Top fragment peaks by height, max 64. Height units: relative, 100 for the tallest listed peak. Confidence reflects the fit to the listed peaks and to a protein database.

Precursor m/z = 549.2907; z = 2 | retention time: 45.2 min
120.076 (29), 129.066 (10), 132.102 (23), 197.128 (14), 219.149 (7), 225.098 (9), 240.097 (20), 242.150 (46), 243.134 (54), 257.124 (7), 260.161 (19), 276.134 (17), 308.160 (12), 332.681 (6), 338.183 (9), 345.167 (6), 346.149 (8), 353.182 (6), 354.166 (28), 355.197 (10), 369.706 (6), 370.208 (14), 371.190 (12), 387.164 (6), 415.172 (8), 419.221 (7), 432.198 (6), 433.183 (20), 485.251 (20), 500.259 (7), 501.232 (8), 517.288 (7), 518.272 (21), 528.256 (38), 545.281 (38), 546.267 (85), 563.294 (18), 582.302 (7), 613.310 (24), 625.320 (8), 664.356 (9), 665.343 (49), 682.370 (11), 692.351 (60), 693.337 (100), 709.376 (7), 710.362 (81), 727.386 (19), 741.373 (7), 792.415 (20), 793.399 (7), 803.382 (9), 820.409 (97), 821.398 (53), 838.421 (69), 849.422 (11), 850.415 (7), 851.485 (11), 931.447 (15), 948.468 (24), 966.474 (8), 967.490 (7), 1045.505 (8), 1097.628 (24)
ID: QPHSLFQQL
Est. probability: 99%
Lower-ranked matches: -
PTMs: none
Calculated monoisotopic mass: 1096.5665 Da
Share of listed intensity explained: 65%
Cleavages seen: 4 of 8
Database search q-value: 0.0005
Protein: ATP-binding cassette sub-family C member 10 (ABCC10, Q5T3U5)
Residues: 1469-1477
Observed mass: 1096.567 Da
Stretches of unproven order: Q1-L5
Fragment ions: y1 = 132.102; y2 = 260.161; b5 = 563.294; b6 = 710.362; b7 = 838.421; b8 = 966.474; y2-H2O = 242.150; y2-NH3 = 243.134; y3-H2O = 370.208; y3-NH3 = 371.190; b3-H2O = 345.167; b3-NH3 = 346.149; b4-H2O = 432.198; b4-NH3 = 433.183; b5-H2O = 545.281; b5-NH3 = 546.267; b6-H2O = 692.351; b6-NH3 = 693.337; b7-H2O = 820.409; b7-NH3 = 821.398; b8-H2O = 948.468; a6 = 682.370; int(HS) = 225.098; int(QQ) = 257.124; int(FQ) = 276.134; int(HSL) = 338.183; int(HSLF) = 485.251; int(PHSLF) = 582.302

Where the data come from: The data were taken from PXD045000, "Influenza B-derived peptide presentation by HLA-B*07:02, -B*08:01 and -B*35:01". Sample from Homo sapiens. Experimental condition: strain: C1R.B*07:02; material: B-lymphoblastoid cells; genotype: transfected with HLA-B*07:02; treatment: uninfected; extract: HLA class I peptides immunopurified with W6/32 antibody; fraction: pool 3. Keep in mind that nobody digested this sample with a protease before measuring it. What were the spectra measured on? Q Exactive.